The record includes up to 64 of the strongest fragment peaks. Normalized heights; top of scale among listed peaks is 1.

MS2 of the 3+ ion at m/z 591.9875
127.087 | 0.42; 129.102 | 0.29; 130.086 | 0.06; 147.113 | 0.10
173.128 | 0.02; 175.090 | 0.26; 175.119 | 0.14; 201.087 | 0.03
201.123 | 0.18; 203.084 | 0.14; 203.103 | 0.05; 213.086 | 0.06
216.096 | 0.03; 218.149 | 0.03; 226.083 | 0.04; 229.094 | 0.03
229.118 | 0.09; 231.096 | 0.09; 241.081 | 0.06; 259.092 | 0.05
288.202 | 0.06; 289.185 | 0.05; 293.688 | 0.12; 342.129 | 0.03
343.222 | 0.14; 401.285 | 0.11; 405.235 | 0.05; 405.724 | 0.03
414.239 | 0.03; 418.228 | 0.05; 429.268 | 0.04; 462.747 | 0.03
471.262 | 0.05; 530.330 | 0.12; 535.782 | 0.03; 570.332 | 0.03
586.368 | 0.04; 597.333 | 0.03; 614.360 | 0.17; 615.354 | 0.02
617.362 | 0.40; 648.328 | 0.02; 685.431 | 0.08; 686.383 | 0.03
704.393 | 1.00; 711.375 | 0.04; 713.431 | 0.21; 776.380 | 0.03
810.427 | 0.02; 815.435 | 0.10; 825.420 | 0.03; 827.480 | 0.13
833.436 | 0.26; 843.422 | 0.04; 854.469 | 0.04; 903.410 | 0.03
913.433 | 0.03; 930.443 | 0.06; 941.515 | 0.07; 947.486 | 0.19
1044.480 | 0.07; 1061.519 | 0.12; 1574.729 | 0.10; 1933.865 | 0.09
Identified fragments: internal-TV-CO at 173.13; y_1+ at 175.12; internal-TV at 201.12; internal-ET-CO at 203.10; internal-ET-H2O at 213.09; internal-NN at 229.09; internal-ET at 231.10; y_2+ at 288.20; y_3+ at 401.29; b_7-H2O++ at 405.24; b_7-NH3++ at 405.72; b_8-NH3++ at 462.75; b_8++ at 471.26; y_4+ at 530.33; b_9++ at 535.78; a_5+ at 586.37; b_5-NH3+ at 597.33; b_5+ at 614.36; y_5+ at 617.36; a_6+ at 685.43; y_6-H2O+ at 686.38; y_6+ at 704.39; b_6+ at 713.43; b_7+ at 827.48; y_7+ at 833.44; y_8-NH3+ at 930.44; b_8+ at 941.52; y_8+ at 947.49; y_9+ at 1061.52
Peptide matches:
#1 KRETVVNNESSEIIR, near certain, 99%
Mods: none; Elemental formula: C73H128N24O27; Theoretical neutral mass: 1772.9381 Da; Precursor mass error: +1.5 ppm; Explained intensity: 58%; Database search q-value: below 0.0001; Taxon: Sordaria macrospora; Observed mass: 1772.941 Da

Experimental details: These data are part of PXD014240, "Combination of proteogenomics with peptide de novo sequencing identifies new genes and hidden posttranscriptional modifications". The sample analysed here came from Sordaria macrospora. Proteogenomics study refining the genome annotation of the model fungus Sordaria macrospora by combining database searches, six-frame translation and de novo peptide sequencing. Wild-type mycelium was grown in different media (BMM, CM, SWG) and for different times (2 to 7 days) to cover developmental and physiological states, including detection of A-to-I RNA editing events. The sample: strain: R19027 (wild type); genotype: wild type; genome: PRJNA391581; material: mycelium; time: 7 days; medium: BMM liquid medium; method: trypsin digestion, pH 8. Cleavage enzyme: trypsin.